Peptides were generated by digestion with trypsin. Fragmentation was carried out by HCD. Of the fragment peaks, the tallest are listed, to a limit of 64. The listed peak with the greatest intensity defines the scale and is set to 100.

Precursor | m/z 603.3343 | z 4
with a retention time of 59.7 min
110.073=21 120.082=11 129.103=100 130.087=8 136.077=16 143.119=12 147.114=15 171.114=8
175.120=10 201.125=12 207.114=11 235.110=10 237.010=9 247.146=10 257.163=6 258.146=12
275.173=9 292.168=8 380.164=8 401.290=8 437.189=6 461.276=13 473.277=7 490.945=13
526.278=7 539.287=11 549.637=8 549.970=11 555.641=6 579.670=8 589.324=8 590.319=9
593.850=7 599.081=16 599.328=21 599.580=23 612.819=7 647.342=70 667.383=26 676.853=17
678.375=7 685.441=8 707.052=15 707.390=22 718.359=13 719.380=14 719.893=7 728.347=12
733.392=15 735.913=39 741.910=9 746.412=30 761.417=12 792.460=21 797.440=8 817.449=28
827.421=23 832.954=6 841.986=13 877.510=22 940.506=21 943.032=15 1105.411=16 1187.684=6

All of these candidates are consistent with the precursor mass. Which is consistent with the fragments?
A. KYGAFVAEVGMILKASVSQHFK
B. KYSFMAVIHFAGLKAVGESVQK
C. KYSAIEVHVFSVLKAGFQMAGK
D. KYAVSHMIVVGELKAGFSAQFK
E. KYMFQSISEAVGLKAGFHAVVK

Chosen: B (KYSFMAVIHFAGLKAVGESVQK). Per candidate, the matched b and y ions number 4 for A, 29 for B, 6 for C, 6 for D and 4 for E.

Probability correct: 99%
What each peak is: y_1-H2O (129.103) | y_6 (647.342) | y_14^2+ (735.913) | y_7 (746.412) | y_8 (817.449) | y_13^2+ (667.383) | precursor-NH3^4+ 2nd isotope (599.580) | b_7 (827.421) | y_20^3+ isotope (707.390) | y_17^2+ (877.510) | precursor-NH3^4+ isotope (599.328) | b_8 (940.506) | imm(H) (110.073) | y_15^2+ (792.460) | b_12^2+ (676.853) | precursor-NH3^4+ (599.081) | imm(Y) (136.077) | y_1 (147.114) | y_20^3+ (707.052) | y_18^2+ (943.032) | b_13^2+ (733.392) | y_16^2+ (841.986) | y_14^3+ (490.945) | y_4 (461.276) | int AV-CO (143.119) | b_6 (728.347) | y_2-NH3 (258.146) | y_21^3+ (761.417) | b_9^2+ (539.287) | int SF-CO (207.114) | imm(F) (120.082) | int SF (235.110) | y_5 (590.319) | y_2 (275.173) | b_14^2+ (797.440) | y_1-NH3 (130.087) | b_2 (292.168) | int AV (171.114) | y_12^2+ (593.850) | y_9^2+ (473.277) | b_10^2+ (612.819) | b_15^2+ (832.954) | int SFMA (437.189) | y_2-H2O (257.163) | b_15^3+ (555.641)